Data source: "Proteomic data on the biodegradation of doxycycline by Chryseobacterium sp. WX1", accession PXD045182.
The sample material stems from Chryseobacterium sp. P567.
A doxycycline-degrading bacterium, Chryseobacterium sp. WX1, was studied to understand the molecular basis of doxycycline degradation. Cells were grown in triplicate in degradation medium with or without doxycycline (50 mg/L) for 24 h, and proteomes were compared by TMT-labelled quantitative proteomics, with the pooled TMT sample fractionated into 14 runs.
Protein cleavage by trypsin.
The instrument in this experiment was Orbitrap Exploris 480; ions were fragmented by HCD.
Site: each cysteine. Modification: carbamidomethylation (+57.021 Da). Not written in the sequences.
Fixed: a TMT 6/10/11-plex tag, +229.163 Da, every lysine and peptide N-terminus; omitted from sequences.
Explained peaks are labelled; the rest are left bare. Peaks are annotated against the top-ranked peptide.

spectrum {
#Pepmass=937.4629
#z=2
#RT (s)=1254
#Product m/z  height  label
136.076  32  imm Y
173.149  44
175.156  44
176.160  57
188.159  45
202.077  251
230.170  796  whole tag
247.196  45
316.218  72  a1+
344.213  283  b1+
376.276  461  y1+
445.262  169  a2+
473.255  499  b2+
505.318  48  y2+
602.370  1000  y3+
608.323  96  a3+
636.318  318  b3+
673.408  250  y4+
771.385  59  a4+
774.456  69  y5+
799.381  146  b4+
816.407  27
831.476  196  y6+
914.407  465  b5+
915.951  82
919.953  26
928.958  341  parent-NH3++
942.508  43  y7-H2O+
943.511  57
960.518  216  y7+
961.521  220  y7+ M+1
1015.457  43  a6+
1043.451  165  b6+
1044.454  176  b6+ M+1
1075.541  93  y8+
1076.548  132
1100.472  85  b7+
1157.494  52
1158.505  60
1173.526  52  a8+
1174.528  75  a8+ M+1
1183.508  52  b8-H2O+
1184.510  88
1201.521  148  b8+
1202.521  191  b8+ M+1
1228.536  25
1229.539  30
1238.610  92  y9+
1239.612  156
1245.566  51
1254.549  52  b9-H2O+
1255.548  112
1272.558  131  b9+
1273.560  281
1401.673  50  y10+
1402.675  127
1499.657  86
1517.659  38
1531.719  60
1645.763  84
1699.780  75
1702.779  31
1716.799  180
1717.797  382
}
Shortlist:
1. NEYYDEGTAPEK 99%
Mods: only the fixed ones; Theoretical neutral mass: 1872.9147 Da; Error: -1.9 ppm; Matched intensity: 72%; Backbone bonds with an ion: 11 of 11; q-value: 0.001; Precursor neutral mass: 1872.911 Da